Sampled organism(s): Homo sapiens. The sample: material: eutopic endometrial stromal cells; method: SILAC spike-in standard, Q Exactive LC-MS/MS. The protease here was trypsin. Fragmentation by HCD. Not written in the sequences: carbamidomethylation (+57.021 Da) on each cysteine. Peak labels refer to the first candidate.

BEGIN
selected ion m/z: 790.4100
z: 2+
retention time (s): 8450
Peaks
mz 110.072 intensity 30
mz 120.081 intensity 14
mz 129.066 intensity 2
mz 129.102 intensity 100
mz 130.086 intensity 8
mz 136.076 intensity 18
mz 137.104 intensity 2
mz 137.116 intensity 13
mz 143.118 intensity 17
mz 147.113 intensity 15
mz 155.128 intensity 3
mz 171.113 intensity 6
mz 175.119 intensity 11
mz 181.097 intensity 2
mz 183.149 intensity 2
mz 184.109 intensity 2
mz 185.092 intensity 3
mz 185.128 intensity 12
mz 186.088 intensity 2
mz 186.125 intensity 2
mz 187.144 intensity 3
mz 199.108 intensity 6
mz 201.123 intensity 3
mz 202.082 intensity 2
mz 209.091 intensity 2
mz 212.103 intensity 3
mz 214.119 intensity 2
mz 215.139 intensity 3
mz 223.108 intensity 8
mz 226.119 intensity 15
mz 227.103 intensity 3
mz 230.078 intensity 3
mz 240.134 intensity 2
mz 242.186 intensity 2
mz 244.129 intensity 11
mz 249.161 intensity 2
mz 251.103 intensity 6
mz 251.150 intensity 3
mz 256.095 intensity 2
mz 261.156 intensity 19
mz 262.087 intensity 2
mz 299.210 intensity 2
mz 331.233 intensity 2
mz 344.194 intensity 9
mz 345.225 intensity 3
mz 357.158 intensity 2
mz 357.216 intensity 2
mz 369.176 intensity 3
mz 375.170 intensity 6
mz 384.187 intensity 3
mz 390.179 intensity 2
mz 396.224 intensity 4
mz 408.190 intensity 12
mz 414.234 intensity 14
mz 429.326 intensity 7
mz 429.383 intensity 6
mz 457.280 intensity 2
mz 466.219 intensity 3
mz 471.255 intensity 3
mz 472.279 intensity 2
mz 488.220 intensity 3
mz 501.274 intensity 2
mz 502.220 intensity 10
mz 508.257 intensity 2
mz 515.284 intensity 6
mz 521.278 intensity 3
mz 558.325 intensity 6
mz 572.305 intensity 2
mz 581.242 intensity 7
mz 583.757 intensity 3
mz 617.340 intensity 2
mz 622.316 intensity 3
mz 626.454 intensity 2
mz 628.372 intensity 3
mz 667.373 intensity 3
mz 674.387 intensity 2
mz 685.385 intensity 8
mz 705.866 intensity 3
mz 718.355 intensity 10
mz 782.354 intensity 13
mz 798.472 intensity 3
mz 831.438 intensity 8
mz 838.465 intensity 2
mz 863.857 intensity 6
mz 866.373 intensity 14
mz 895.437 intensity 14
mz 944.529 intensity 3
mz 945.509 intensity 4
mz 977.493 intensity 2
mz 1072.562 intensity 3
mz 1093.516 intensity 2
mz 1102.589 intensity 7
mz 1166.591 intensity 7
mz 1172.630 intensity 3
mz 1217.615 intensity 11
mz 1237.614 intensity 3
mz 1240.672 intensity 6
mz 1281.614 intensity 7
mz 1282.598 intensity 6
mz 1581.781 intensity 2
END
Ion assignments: y1-H2O = 129.10; y1-NH3 = 130.09; a2 = 143.12; y1 = 147.11; b2 = 171.11; y2-NH3 = 244.13; y2 = 261.16; b3 = 299.21; y3-CH4SO = 344.19; LCT-H2O internal = 357.16; LKD internal = 357.22; LCT internal = 375.17; y3-H2O = 390.18; b4-H2O = 396.22; y3 = 408.19; b4 = 414.23; y4-CH4SO = 457.28; b5 = 471.26; y4 = 521.28; y5-CH4SO = 558.33; b6 = 572.31; y5 = 622.32; b7-H2O = 667.37; b7 = 685.39; y6-CH4SO = 718.36; y6 = 782.35; b8 = 798.47; y7-CH4SO = 831.44; y7 = 895.44; y8-CH4SO = 944.53; y10-CH4SO = 1102.59; y10 = 1166.59; b11 = 1172.63; y11-CH4SO = 1217.62; y11 = 1281.61
Interpretation: GLKDGTILCTLM[Oxidation]NK
Assignment confidence: 99%
Not ruled out: none close
Modified residues: oxidation on M12; Source protein: Calponin-2 (CNN2, Q99439); Species: Homo sapiens; Neutral mass: 1578.805 Da; Order not fixed by the main ion series: G1-L2